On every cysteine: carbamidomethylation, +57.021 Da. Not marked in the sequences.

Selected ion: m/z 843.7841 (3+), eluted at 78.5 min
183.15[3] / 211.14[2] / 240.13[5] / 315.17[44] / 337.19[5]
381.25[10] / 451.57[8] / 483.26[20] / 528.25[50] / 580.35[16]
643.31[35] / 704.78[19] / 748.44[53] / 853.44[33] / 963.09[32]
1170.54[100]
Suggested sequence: QSQDLAPIMADILAPLGIGAAPAPAAG, 60%; something unlisted, 40%
Peak identities:
  183.15 int(PI-CO)
  211.14 int(PI)
  240.13 int(AAP)
  315.17 y4
  337.19 int(APAP)
  381.25 int(PLGI)
  483.26 y6
  528.25 int(PIMAD)
  643.31 b6
  853.44 b8
  1170.54 b11

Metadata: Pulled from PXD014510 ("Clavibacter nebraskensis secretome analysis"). The sample is from Clavibacter nebraskensis NCPPB 2581. Secretomes of a highly aggressive and a weakly aggressive Clavibacter nebraskensis strain were compared after growth in host (corn) and non-host (tomato) xylem sap. The design crosses two strains with two xylem sap media, with biological replicates, analysed by bottom-up proteomics. Cells removed by centrifugation and filtration; filtrate concentrated (10 kDa), TCA-acetone precipitation, reduction, alkylation, dialysis, trypsin digestion, C18 desalting; nanoLC (C18, 120 min gradient) Q Exactive. The sample: material: bacterial secretome; strain: DOAB232 (weakly aggressive); medium: tomato xylem sap (non-host). Proteins were proteolysed with trypsin. Instrument | Q Exactive.